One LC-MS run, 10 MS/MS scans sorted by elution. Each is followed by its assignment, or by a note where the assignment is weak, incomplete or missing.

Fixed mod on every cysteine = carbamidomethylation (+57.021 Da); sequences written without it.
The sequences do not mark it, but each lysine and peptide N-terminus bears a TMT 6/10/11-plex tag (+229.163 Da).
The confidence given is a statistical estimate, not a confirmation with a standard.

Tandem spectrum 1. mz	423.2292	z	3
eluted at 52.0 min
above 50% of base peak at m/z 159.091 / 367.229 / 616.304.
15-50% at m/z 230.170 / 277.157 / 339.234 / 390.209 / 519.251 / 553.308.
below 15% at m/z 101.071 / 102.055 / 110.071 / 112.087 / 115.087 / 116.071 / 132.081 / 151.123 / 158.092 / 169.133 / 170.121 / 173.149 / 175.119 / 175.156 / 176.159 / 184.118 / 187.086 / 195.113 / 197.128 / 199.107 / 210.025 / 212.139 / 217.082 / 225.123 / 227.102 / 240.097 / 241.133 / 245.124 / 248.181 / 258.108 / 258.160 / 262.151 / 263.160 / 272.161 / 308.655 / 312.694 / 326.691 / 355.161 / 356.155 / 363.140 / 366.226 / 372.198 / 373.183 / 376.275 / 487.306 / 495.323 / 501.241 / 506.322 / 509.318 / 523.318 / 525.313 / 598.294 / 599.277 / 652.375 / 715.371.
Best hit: HWVPEQSR - 0.99
Modified residues: only the fixed ones | Elemental formula: C54[13C]4H87N16[15N]O15 | Matched intensity: 85% | Cleavages seen: 7 of 7
What each peak is: 175.119 is y1, 262.151 is y2, 390.209 is y3, 519.251 is y4, 616.304 is y5, 308.655 is y5²⁺, 715.371 is y6, 367.229 is b1, 184.118 is b1²⁺, 553.308 is b2, 277.157 is b2²⁺, 652.375 is b3, 326.691 is b3²⁺, 158.092 is y1-NH3, 245.124 is y2-NH3, 372.198 is y3-H2O, 373.183 is y3-NH3, 501.241 is y4-H2O, 598.294 is y5-H2O, 599.277 is y5-NH3, 339.234 is a1, 525.313 is a2, 169.133 is int(VP-CO), 197.128 is int(VP), 199.107 is int(PE-CO), 227.102 is int(PE), 240.097 is int(EQ-H2O), 258.108 is int(EQ), 355.161 is int(PEQ), 101.071 is imm(Q), 102.055 is imm(E), 110.071 is imm(H), 112.087 is imm(R-NH3), 159.091 is imm(W), 230.170 is cleaved tag

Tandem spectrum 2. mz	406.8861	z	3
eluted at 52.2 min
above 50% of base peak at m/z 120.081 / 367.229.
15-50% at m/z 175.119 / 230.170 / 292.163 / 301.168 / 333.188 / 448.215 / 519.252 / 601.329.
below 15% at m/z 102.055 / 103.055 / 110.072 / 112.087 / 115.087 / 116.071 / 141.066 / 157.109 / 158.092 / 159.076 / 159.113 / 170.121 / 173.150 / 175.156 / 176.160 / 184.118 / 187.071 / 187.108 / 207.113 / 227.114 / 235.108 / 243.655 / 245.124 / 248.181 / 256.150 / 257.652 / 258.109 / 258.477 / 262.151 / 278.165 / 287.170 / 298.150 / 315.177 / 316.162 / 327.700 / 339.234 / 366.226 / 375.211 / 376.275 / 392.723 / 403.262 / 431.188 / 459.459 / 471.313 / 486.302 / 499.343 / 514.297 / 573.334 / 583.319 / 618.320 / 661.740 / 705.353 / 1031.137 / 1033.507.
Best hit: HFSVADASR - 0.99
Modified residues: only the fixed ones | Elemental formula: C50[13C]4H84N15[15N]O16 | Matched intensity: 84% | Cleavages seen: 8 of 8
What each peak is: 175.119 is y1, 262.151 is y2, 333.188 is y3, 448.215 is y4, 519.252 is y5, 618.320 is y6, 705.353 is y7, 367.229 is b1, 184.118 is b1²⁺, 514.297 is b2, 257.652 is b2²⁺, 601.329 is b3, 301.168 is b3²⁺, 157.109 is y1-H2O, 158.092 is y1-NH3, 245.124 is y2-NH3, 315.177 is y3-H2O, 316.162 is y3-NH3, 431.188 is y4-NH3, 583.319 is b3-H2O, 292.163 is b3-H2O²⁺, 339.234 is a1, 486.302 is a2, 573.334 is a3, 141.066 is int(AS-H2O), 159.076 is int(AS), 159.113 is int(SV-CO), 187.071 is int(AD), 187.108 is int(SV), 207.113 is int(FS-CO), 235.108 is int(FS), 258.109 is int(ADA), 110.072 is imm(H), 112.087 is imm(R-NH3), 120.081 is imm(F), 230.170 is cleaved tag

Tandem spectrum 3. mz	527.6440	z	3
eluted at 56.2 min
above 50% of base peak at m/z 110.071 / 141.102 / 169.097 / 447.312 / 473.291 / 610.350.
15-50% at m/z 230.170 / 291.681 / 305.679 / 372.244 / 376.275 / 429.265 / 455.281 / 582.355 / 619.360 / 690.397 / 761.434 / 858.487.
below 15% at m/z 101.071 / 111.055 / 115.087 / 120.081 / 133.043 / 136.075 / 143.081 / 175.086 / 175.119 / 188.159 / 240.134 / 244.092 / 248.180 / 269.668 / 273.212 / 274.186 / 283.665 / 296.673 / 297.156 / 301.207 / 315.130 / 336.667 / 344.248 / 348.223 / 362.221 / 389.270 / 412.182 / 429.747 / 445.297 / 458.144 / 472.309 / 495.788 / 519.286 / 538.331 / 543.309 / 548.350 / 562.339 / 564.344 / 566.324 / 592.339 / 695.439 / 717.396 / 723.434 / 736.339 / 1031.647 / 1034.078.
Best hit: AATHIPAAGDAK - 0.99
Modified residues: only the fixed ones | Elemental formula: C64[13C]8H119N17[15N]2O20 | Matched intensity: 82% | Cleavages seen: 11 of 11
What each peak is: 376.275 is y1, 447.312 is y2, 562.339 is y3, 619.360 is y4, 690.397 is y5, 761.434 is y6, 858.487 is y7, 429.747 is y7²⁺, 301.207 is b1, 372.244 is b2, 473.291 is b3, 610.350 is b4, 305.679 is b4²⁺, 723.434 is b5, 362.221 is b5²⁺, 455.281 is b3-H2O, 592.339 is b4-H2O, 296.673 is b4-H2O²⁺, 273.212 is a1, 344.248 is a2, 445.297 is a3, 582.355 is a4, 695.439 is a5, 115.087 is int(AA-CO), 141.102 is int(PA-CO), 143.081 is int(AA), 169.097 is int(PA), 240.134 is int(PAA), 244.092 is int(AGD), 297.156 is int(PAAG), 315.130 is int(AAGD), 412.182 is int(PAAGD), 110.071 is imm(H), 230.170 is cleaved tag

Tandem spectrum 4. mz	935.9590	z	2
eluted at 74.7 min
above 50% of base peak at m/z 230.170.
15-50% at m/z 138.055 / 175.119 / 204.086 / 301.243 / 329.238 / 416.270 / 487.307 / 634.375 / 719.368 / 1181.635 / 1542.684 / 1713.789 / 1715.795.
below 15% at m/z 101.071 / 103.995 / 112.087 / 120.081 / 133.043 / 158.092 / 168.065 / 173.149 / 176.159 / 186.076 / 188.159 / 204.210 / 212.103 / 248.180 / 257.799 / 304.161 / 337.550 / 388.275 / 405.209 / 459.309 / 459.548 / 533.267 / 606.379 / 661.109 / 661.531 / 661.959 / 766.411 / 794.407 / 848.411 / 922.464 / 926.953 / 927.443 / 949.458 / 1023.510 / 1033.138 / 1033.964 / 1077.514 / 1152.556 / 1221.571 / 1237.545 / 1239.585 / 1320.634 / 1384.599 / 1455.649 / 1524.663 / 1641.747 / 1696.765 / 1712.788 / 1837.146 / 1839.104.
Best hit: VSAFCQTESVQTER - 0.99
Modified residues: only the fixed ones | Elemental formula: C75[13C]4H128N21[15N]O28S | Matched intensity: 66% | Cleavages seen: 13 of 13
What each peak is: 175.119 is y1, 304.161 is y2, 405.209 is y3, 533.267 is y4, 719.368 is y6, 848.411 is y7, 949.458 is y8, 1077.514 is y9, 1237.545 is y10, 1455.649 is y12, 1542.684 is y13, 329.238 is b1, 416.270 is b2, 487.307 is b3, 634.375 is b4, 794.407 is b5, 922.464 is b6, 1023.510 is b7, 1152.556 is b8, 1239.585 is b9, 158.092 is y1-NH3, 1524.663 is y13-H2O, 1221.571 is b9-H2O, 1320.634 is b10-H2O, 301.243 is a1, 388.275 is a2, 459.309 is a3, 606.379 is a4, 766.411 is a5, 926.953 is p-H2O²⁺, 927.443 is p-NH3²⁺, 101.071 is imm(Q), 112.087 is imm(R-NH3), 120.081 is imm(F), 133.043 is imm(C(cam)), 230.170 is cleaved tag

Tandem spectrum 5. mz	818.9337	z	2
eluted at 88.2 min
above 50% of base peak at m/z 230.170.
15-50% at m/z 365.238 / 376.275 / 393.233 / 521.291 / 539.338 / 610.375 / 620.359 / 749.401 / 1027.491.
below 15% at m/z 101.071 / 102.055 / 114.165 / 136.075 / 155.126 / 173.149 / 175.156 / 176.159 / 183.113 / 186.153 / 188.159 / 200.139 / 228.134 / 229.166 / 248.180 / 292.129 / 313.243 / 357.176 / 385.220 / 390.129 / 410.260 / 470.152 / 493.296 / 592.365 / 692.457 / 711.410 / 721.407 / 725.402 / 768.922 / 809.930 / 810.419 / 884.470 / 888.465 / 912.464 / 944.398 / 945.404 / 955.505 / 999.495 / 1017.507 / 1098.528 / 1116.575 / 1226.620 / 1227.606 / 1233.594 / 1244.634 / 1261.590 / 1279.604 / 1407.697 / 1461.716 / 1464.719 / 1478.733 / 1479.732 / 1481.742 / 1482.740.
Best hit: YQVEYDAYK - 0.99
Modified residues: only the fixed ones | Elemental formula: C71[13C]8H115N13[15N]2O22 | Matched intensity: 81% | Cleavages seen: 8 of 8
What each peak is: 376.275 is y1, 539.338 is y2, 610.375 is y3, 725.402 is y4, 888.465 is y5, 1017.507 is y6, 1116.575 is y7, 1244.634 is y8, 393.233 is b1, 521.291 is b2, 620.359 is b3, 749.401 is b4, 912.464 is b5, 1027.491 is b6, 1098.528 is b7, 1261.590 is b8, 999.495 is y6-H2O, 1226.620 is y8-H2O, 1227.606 is y8-NH3, 365.238 is a1, 493.296 is a2, 592.365 is a3, 721.407 is a4, 884.470 is a5, 1233.594 is a8, 809.930 is p-H2O²⁺, 810.419 is p-NH3²⁺, 200.139 is int(QV-CO), 228.134 is int(QV), 357.176 is int(QVE), 101.071 is imm(Q), 102.055 is imm(E), 136.075 is imm(Y), 230.170 is cleaved tag

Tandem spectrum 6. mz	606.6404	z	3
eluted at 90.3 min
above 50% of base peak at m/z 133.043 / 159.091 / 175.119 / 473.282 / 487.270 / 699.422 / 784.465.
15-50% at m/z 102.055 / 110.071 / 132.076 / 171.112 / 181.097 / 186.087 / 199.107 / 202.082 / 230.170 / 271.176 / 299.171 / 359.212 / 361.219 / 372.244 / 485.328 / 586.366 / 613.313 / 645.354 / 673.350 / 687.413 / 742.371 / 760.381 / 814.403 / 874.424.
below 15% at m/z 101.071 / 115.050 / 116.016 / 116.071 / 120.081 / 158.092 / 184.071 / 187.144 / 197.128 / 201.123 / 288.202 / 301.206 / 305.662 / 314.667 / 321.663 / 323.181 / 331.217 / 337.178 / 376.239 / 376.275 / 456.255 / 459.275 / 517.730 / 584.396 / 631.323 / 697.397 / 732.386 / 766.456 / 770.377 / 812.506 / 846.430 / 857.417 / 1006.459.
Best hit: EQWSNCPTIGQIR - 0.99
Modified residues: only the fixed ones | Elemental formula: C75[13C]4H125N22[15N]O24S | Matched intensity: 71% | Cleavages seen: 11 of 12
What each peak is: 175.119 is y1, 288.202 is y2, 473.282 is y4, 586.366 is y5, 687.413 is y6, 784.465 is y7, 359.212 is b1, 487.270 is b2, 673.350 is b3, 760.381 is b4, 874.424 is b5, 158.092 is y1-NH3, 271.176 is y2-NH3, 456.255 is y4-NH3, 766.456 is y7-H2O, 742.371 is b4-H2O, 331.217 is a1, 459.275 is a2, 645.354 is a3, 732.386 is a4, 846.430 is a5, 171.112 is int(IG), 181.097 is int(PT-H2O), 184.071 is int(SN-H2O), 186.087 is int(GQ), 199.107 is int(PT), 202.082 is int(SN), 299.171 is int(IGQ), 101.071 is imm(Q), 102.055 is imm(E), 133.043 is imm(C(cam)), 159.091 is imm(W), 230.170 is cleaved tag

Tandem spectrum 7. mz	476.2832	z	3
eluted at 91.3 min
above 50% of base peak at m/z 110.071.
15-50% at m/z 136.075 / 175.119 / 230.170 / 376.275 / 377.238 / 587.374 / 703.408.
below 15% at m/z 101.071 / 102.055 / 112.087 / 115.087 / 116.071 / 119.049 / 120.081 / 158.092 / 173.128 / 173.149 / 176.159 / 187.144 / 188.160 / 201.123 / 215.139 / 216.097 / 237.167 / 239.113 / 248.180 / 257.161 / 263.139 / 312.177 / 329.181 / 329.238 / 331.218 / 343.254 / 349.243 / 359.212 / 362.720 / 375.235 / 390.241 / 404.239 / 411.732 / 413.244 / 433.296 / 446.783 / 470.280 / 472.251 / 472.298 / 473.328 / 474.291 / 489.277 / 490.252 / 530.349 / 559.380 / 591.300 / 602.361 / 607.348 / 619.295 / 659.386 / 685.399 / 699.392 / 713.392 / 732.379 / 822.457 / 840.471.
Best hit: FPLHTINTVR - 0.99
Modified residues: only the fixed ones | Elemental formula: C63[13C]4H108N17[15N]O16 | Matched intensity: 65% | Cleavages seen: 8 of 9
What each peak is: 175.119 is y1, 375.235 is y3, 489.277 is y4, 602.361 is y5, 703.408 is y6, 840.471 is y7, 377.238 is b1, 474.291 is b2, 587.374 is b3, 362.720 is b4²⁺, 413.244 is b5²⁺, 158.092 is y1-NH3, 257.161 is y2-NH3, 472.251 is y4-NH3, 685.399 is y6-H2O, 822.457 is y7-H2O, 411.732 is y7-H2O²⁺, 404.239 is b5-H2O²⁺, 349.243 is a1, 559.380 is a3, 470.280 is p-H2O³⁺, 173.128 is int(TV-CO), 187.144 is int(TI-CO), 201.123 is int(TV), 215.139 is int(TI), 216.097 is int(NT), 239.113 is int(HT), 329.181 is int(TIN), 110.071 is imm(H), 112.087 is imm(R-NH3), 120.081 is imm(F), 230.170 is cleaved tag

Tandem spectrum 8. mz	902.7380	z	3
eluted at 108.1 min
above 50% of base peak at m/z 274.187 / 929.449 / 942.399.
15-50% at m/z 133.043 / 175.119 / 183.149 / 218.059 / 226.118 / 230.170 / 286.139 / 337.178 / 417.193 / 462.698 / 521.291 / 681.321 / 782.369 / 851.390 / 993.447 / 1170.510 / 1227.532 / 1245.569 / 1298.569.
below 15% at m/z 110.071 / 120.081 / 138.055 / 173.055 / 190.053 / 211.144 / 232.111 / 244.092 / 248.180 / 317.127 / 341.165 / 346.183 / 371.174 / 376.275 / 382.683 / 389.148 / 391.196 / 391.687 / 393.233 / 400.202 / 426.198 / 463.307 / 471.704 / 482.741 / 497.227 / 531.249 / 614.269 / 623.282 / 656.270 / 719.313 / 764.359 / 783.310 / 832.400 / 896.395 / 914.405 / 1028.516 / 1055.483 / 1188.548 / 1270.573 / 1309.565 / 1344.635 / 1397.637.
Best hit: YQCTCLDGAVGCVPLCSM(+15.99)DVR - 0.99
Modified residues: oxidation on M18 | Elemental formula: C107[13C]4H181N30[15N]O37S5 | Matched intensity: 77% | Cleavages seen: 16 of 20
What each peak is: 175.119 is y1, 274.187 is y2, 623.282 is y5, 783.310 is y6, 896.395 is y7, 993.447 is y8, 497.227 is y8²⁺, 1309.565 is y11, 393.233 is b1, 521.291 is b2, 681.321 is b3, 782.369 is b4, 942.399 is b5, 1055.483 is b6, 1170.510 is b7, 1227.532 is b8, 1298.569 is b9, 1397.637 is b10, 719.313 is y6-CH4SO, 832.400 is y7-CH4SO, 929.449 is y8-CH4SO, 1028.516 is y9-CH4SO, 1188.548 is y10-CH4SO, 1245.569 is y11-CH4SO, 1344.635 is y12-CH4SO, 764.359 is b4-H2O, 914.405 is a5, 1270.573 is a9, 173.055 is int(DG), 183.149 is int(PL-CO), 211.144 is int(PL), 218.059 is int(GC), 244.092 is int(DGA), 286.139 is int(LDG), 317.127 is int(VGC), 371.174 is int(PLC), 389.148 is int(CLD), 133.043 is imm(C(cam)), 230.170 is cleaved tag

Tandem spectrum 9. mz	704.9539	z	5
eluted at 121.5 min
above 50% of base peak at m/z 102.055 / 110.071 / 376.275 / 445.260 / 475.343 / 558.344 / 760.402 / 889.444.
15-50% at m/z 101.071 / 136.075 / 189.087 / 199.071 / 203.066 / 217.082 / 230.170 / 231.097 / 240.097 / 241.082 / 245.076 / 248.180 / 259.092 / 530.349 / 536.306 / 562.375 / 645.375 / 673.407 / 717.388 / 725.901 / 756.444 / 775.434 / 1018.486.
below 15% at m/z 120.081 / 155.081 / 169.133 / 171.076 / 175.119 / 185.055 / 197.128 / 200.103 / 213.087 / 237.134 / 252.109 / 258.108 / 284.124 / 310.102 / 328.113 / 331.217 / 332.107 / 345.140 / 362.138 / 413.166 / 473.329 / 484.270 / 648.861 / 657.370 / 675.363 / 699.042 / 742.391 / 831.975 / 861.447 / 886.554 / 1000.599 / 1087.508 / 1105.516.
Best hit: TNISDEESEQATEMLVHNAQNLM(+15.99)QSVK - 0.60 / TNISDEESEQATEM(+15.99)LVHNAQNLMQSVK - 0.30
Localization is not certain.
What each peak is under the best match: 376.275 is y1, 475.343 is y2, 562.375 is y3, 331.217 is b1, 445.260 is b2, 558.344 is b3, 645.375 is b4, 760.402 is b5, 889.444 is b6, 1018.486 is b7, 1105.516 is b8, 673.407 is y4-NH3, 886.554 is y6-CH4SO, 1000.599 is y7-CH4SO, 742.391 is b5-H2O, 1087.508 is b8-H2O, 530.349 is a3, 861.447 is a6, 185.055 is int(SD-H2O), 189.087 is int(ES-CO), 199.071 is int(ES-H2O), 200.103 is int(QA), 203.066 is int(SD), 213.087 is int(TE-H2O), 217.082 is int(ES), 231.097 is int(TE), 237.134 is int(VH), 240.097 is int(EQ-H2O), 241.082 is int(EE-H2O), 245.076 is int(DE), 252.109 is int(HN), 258.108 is int(EQ), 259.092 is int(EE), 332.107 is int(SDE), 345.140 is int(SEQ), 362.138 is int(TEM), 101.071 is imm(Q), 102.055 is imm(E), 110.071 is imm(H), 230.170 is cleaved tag

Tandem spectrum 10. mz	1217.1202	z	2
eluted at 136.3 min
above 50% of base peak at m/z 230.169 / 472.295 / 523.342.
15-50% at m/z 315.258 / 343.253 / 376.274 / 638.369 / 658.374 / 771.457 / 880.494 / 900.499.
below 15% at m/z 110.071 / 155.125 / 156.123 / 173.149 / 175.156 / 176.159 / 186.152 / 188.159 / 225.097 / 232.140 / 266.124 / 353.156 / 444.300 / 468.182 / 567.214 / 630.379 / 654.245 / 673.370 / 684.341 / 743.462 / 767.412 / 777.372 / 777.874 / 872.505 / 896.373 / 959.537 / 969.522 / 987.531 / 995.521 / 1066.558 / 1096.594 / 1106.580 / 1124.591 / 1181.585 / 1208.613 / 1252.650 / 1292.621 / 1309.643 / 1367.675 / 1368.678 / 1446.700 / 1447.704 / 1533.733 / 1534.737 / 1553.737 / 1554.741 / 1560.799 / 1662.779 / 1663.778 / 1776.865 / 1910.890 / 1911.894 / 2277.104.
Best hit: IEWLESHQDADIEDFK - 0.99
Modified residues: only the fixed ones | Elemental formula: C104[13C]8H167N23[15N]2O35 | Matched intensity: 91% | Cleavages seen: 15 of 15
What each peak is: 376.274 is y1, 523.342 is y2, 638.369 is y3, 767.412 is y4, 880.494 is y5, 995.521 is y6, 1066.558 is y7, 1181.585 is y8, 1309.643 is y9, 1446.700 is y10, 1533.733 is y11, 1662.779 is y12, 343.253 is b1, 472.295 is b2, 658.374 is b3, 771.457 is b4, 900.499 is b5, 987.531 is b6, 1124.591 is b7, 1252.650 is b8, 1367.675 is b9, 684.341 is b9²⁺, 1553.737 is b11, 777.372 is b11²⁺, 1910.890 is b14, 1292.621 is y9-NH3, 969.522 is b6-H2O, 1106.580 is b7-H2O, 315.258 is a1, 444.300 is a2, 630.379 is a3, 743.462 is a4, 872.505 is a5, 959.537 is a6, 1096.594 is a7, 1208.613 is p-NH3²⁺, 225.097 is int(SH), 266.124 is int(HQ), 353.156 is int(SHQ), 468.182 is int(SHQD), 110.071 is imm(H), 230.169 is cleaved tag, 777.874 is b11²⁺ 13C, 1368.678 is b9 13C, 1447.704 is y10 13C, 1534.737 is y11 13C, 1554.741 is b11 13C, 1663.778 is y12 13C

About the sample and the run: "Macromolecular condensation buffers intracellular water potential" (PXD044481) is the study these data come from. The sample analysed here came from Mus musculus. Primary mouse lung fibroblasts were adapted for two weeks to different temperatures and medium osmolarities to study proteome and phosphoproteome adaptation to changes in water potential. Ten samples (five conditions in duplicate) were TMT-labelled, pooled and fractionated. Recorded for this sample: material: primary lung fibroblasts; tmt channels: control, hypoosmotic, hyperosmotic, low temperature, high temperature (duplicates) mixed in one run. The peptides result from digestion with trypsin. Recorded with HCD fragmentation (instrument: Q Exactive).